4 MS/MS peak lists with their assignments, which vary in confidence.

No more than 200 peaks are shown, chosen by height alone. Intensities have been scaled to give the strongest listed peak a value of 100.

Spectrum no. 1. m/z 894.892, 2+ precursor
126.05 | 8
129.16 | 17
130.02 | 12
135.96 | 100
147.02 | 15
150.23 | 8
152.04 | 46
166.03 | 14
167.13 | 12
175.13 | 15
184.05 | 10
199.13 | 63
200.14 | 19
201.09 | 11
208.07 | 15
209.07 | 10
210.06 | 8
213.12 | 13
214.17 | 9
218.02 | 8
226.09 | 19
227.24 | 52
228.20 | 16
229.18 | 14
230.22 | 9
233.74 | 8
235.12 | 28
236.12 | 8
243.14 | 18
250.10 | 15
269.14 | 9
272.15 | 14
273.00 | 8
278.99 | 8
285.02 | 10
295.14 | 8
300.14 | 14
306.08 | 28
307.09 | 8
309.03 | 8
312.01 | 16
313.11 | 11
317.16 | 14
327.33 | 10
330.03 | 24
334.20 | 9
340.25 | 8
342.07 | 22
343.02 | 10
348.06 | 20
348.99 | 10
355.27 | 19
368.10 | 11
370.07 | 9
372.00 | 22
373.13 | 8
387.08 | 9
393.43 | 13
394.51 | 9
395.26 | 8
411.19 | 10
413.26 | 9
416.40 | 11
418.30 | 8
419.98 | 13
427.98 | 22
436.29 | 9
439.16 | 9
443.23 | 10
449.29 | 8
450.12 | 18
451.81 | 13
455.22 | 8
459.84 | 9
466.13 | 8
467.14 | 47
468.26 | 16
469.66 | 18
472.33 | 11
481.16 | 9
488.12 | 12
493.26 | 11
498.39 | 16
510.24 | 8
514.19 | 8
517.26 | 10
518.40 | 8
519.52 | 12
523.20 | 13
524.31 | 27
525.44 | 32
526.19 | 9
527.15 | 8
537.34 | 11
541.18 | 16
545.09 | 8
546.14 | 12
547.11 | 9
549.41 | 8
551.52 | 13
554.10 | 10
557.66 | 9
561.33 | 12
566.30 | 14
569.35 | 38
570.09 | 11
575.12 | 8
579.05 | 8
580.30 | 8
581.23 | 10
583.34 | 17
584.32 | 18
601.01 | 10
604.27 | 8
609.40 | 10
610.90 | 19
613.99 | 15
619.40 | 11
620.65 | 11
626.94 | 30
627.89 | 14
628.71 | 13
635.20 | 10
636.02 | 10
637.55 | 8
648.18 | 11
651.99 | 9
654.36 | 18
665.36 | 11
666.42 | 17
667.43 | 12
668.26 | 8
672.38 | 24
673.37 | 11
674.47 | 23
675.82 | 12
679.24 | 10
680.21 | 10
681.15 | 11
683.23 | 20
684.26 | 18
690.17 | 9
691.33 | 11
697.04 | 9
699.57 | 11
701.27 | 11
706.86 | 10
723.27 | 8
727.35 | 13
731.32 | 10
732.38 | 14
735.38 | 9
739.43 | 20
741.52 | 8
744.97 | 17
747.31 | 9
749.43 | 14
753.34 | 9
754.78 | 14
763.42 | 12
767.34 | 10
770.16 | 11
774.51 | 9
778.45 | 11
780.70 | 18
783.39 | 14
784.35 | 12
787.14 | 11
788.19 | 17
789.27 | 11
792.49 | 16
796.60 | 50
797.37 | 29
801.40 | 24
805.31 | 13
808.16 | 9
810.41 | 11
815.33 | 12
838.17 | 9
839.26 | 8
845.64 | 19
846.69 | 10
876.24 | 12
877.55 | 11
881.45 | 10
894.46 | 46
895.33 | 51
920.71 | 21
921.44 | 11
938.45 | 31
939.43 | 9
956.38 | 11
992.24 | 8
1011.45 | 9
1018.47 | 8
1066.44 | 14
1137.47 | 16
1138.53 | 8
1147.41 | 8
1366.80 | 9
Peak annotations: no assignments
Putative IDs: none found

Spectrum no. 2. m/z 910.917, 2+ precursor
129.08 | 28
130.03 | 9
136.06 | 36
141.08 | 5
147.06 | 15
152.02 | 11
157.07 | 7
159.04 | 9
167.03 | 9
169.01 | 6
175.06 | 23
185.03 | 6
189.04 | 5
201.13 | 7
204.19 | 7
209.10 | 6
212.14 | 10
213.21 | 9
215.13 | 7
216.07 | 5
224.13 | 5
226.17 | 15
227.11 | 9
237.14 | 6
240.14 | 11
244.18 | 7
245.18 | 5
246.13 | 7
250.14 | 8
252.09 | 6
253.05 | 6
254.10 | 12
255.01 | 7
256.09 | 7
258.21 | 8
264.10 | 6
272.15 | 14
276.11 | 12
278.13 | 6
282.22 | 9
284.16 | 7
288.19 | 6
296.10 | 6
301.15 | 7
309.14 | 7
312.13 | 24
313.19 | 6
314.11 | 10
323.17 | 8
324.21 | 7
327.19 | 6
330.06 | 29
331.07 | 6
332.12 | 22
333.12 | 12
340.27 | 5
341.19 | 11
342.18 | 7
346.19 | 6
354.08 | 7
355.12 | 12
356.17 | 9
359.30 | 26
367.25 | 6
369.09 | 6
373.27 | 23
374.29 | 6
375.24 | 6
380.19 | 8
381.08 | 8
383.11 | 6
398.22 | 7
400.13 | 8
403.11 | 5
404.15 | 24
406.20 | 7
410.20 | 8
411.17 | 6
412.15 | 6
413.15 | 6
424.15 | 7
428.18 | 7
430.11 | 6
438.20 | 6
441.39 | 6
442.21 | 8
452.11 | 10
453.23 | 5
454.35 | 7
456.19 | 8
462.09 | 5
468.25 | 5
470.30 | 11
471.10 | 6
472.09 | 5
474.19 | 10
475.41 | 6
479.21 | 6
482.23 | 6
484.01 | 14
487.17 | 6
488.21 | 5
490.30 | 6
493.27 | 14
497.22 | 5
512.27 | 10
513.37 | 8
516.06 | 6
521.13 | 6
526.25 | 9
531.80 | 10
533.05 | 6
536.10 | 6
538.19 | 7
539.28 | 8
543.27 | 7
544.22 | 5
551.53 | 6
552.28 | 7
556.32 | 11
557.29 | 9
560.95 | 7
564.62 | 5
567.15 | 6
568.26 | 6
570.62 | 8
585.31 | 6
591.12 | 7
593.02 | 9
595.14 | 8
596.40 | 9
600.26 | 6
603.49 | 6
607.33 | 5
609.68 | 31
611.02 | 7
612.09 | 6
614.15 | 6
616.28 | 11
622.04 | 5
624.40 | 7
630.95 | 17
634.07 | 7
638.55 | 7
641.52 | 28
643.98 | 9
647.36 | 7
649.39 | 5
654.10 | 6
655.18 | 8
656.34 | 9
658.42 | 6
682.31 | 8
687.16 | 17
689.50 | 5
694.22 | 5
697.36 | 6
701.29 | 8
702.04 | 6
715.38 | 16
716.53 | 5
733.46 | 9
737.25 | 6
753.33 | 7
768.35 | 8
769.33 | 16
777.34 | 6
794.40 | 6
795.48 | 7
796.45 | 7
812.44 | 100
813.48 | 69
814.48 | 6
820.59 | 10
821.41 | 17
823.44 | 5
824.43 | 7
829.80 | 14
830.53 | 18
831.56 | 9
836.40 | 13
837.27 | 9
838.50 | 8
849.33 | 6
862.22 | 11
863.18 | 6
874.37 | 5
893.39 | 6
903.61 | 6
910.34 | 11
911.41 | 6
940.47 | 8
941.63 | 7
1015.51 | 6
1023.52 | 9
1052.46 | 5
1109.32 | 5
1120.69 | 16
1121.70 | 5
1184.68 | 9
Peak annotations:
* 175.06 = y1 +R
* 288.19 = y2 +I
* 359.30 = y3 +A
* 474.19 = y4 +D
* 658.42 = y6 +AL
* 715.38 = y7 +G
* 812.44 = y8 +P
* 940.47 = y9 +K
* 1184.68 = y11 +PM(+15.99)
* 593.02 = y11^2
* 641.52 = y12^2 +P
* 258.21 = b2 +EQ
* 157.07 = y1-H2O
* 341.19 = y3-H2O
* 697.36 = y7-H2O
* 794.40 = y8-H2O
* 240.14 = b2-H2O
* 355.12 = b3-H2O
* 442.21 = b4-H3PO4
* 539.28 = b5-H3PO4
* 456.19 = y4-H2O or b8-H3PO4^2
* 716.53 = y7 iso1
Putative IDs:
#1 EQDS(+79.97)PPM(+15.99)KPGALDAIR	0.99
Modifications: phosphorylation on S4 and oxidation on M7; Calculated mass: 1819.8176 Da; Organism: Mus musculus; Order not shown by the fragments: E1-Q2, D3-S4, P6-M7, A11-L12

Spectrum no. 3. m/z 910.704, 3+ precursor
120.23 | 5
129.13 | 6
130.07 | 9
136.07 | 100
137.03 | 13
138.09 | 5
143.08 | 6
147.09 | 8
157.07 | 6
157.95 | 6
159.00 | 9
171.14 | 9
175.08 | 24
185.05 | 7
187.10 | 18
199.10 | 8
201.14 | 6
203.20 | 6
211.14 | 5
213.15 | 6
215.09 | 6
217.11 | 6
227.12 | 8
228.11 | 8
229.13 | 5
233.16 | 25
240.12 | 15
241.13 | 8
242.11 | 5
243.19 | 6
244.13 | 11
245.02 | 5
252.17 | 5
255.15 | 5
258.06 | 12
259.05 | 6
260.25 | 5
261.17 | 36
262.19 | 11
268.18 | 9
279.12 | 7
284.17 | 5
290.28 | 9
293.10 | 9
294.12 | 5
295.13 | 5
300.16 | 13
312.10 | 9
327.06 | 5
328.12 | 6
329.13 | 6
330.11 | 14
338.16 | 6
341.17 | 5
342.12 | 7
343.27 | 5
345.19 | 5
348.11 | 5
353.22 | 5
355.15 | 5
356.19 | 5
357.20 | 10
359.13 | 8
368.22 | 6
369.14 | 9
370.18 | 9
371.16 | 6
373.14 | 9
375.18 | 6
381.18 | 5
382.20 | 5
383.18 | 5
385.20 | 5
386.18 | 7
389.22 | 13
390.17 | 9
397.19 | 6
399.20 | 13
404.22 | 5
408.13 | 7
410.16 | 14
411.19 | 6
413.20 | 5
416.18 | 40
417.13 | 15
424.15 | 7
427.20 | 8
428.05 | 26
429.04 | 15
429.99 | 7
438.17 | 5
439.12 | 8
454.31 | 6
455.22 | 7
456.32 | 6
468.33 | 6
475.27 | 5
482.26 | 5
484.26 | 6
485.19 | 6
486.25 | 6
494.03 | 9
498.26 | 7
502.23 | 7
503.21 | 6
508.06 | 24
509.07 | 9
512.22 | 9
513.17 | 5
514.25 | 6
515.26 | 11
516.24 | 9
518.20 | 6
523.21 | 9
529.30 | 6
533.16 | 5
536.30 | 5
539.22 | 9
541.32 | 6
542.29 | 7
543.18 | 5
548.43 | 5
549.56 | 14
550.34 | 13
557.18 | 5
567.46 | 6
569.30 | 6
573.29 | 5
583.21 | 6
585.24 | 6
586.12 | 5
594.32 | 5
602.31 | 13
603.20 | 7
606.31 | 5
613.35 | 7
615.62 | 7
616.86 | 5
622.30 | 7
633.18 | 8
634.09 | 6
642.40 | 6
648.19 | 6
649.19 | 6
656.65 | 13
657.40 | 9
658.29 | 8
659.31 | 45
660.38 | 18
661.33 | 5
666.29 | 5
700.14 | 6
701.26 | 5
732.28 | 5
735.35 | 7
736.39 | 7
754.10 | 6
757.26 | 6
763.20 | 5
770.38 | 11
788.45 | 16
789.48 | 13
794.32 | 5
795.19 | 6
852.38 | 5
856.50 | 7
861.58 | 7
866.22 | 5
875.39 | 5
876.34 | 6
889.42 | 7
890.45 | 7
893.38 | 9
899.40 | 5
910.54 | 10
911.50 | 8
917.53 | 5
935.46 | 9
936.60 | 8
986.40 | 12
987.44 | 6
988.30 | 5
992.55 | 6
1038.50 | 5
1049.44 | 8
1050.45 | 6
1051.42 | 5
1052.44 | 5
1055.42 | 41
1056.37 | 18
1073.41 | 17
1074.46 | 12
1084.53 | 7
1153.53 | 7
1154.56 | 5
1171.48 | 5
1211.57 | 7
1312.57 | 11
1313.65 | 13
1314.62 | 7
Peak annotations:
* 175.08 = y1 +R
* 290.28 = y2 +D
* 514.25 = y4 +GS(+79.97)
* 757.26 = y7 +GSV
* 261.17 = b2 +LF
* 893.38 = b7
* 1049.44 = b9 +VG
* 359.13 = y3-H3PO4
* 439.12 = y3-H2O
* 416.18 = y4-H3PO4
* 515.26 = y5-H3PO4
* 602.31 = y6-H3PO4
* 659.31 = y7-H3PO4
* 788.45 = y8-H3PO4
* 1171.48 = y11-H3PO4
* 233.16 = a2
* 417.13 = y4-H3PO4 iso1
* 603.20 = y6-H3PO4 iso1
* 660.38 = y7-H3PO4 iso1
* 1050.45 = b9 iso1
Putative IDs:
#1 LFMEQEDVGLGELSS(+79.97)EEGSVGS(+79.97)DR	0.65
#2 LFMEQEDVGLGELS(+79.97)SEEGSVGS(+79.97)DR	0.30
Organism: Mus musculus

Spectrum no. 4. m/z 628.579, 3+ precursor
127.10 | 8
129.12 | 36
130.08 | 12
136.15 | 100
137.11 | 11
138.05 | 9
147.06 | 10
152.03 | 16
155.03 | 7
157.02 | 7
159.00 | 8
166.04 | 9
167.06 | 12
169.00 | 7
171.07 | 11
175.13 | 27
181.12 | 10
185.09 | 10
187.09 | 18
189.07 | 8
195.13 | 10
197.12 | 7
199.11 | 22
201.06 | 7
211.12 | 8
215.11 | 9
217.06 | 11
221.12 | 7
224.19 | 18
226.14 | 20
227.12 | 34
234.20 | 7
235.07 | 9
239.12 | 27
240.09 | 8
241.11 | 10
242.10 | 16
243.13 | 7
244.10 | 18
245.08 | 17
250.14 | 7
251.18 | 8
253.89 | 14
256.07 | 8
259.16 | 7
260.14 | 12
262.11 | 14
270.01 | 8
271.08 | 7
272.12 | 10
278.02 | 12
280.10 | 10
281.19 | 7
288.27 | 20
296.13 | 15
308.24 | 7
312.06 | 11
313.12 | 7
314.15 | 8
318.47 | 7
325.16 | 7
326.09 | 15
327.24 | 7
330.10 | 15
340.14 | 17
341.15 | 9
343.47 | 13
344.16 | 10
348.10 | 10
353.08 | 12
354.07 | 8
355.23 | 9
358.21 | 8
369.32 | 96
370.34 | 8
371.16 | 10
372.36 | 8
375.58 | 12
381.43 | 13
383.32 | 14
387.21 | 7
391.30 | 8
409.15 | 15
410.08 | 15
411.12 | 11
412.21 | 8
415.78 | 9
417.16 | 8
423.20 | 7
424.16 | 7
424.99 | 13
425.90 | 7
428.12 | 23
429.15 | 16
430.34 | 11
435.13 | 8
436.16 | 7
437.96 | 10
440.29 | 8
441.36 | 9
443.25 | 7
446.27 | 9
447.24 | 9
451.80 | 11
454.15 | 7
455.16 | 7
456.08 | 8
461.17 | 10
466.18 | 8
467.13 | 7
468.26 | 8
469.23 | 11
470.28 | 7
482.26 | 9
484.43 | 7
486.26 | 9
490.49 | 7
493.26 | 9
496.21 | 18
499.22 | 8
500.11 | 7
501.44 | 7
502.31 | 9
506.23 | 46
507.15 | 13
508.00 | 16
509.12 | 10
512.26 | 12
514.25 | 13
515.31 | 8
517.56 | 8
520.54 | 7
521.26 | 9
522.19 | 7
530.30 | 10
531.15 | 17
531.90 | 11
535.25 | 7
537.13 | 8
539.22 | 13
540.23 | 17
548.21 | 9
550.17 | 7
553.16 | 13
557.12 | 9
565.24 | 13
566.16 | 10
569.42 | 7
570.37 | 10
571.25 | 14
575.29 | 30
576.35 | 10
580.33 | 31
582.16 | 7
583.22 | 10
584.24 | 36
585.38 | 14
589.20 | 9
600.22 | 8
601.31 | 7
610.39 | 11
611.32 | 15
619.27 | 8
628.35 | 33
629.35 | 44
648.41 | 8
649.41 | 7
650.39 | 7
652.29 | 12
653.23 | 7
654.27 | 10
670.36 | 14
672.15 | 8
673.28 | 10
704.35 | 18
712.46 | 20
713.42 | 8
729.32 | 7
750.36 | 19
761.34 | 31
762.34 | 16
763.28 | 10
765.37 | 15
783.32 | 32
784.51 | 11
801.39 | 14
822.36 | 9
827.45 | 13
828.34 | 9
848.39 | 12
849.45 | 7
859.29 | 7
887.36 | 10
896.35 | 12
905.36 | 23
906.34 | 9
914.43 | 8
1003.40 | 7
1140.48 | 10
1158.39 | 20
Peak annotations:
* 175.13 = y1 +R
* 262.11 = y2 +S
* 506.23 = y4 +PF
* 673.28 = y5 +S(+79.97)
* 859.29 = y7 +GE
* 1003.40 = y9 +GS
* 502.31 = y9^2
* 239.12 = b2 +TH
* 326.09 = b3 +S
* 514.25 = b5 +TS
* 441.36 = b8^2 +S(+79.97)SI
* 575.29 = y5-H3PO4
* 704.35 = y6-H3PO4
* 761.34 = y7-H3PO4
* 221.12 = b2-H2O
* 583.22 = b6-H3PO4
* 783.32 = b8-H3PO4
* 211.12 = a2
* 409.15 = y3 or b4-H2O
* 507.15 = y4 iso1
* 576.35 = y5-H3PO4 iso1
* 762.34 = y7-H3PO4 iso1
* 784.51 = b8-H3PO4 iso1
Putative IDs:
#1 THSTSS(+79.97)SIGSGES(+79.97)PFSR	0.30
#2 THSTSSS(+79.97)IGSGES(+79.97)PFSR	0.25
#3 THST(+79.97)SSSIGSGES(+79.97)PFSR	0.20
#4 THSTS(+79.97)SSIGSGES(+79.97)PFSR	0.15
#5 something unlisted	0.10
Organism: Mus musculus

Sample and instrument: The sample was obtained from Mus musculus. The spectra were recorded on Orbitrap Fusion Lumos. MS2 resolution: low (0.5 m/z tolerance).